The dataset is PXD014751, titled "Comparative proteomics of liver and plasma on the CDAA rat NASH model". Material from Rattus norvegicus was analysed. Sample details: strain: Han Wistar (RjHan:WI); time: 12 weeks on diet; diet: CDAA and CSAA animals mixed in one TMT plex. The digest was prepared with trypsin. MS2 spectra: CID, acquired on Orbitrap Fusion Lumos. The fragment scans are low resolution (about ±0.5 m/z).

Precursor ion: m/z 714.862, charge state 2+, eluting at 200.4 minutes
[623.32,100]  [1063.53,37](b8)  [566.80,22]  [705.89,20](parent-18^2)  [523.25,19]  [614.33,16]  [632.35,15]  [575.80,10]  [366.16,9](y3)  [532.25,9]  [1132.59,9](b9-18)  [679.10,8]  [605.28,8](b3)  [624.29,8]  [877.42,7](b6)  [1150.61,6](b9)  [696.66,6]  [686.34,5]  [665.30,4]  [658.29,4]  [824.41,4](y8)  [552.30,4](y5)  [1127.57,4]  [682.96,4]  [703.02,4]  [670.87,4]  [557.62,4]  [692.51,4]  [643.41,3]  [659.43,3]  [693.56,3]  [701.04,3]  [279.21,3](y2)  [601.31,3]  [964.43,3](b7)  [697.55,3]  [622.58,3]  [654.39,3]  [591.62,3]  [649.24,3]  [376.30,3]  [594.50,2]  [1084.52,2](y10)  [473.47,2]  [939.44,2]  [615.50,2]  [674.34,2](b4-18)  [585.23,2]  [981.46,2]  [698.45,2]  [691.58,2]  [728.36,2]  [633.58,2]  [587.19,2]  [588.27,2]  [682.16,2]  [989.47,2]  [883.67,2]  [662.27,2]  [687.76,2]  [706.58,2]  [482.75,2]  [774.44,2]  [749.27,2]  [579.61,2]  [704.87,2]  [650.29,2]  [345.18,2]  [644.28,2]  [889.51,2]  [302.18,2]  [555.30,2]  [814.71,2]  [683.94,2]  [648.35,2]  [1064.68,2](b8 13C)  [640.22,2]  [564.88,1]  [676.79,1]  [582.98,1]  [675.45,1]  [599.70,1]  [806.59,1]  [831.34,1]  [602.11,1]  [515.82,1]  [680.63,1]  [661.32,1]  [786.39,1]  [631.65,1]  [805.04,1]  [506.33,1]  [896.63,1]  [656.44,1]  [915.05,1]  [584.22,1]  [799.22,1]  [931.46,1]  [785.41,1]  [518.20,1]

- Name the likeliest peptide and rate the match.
  - [+229.1629]-DPYSGQSVSLF - 0.99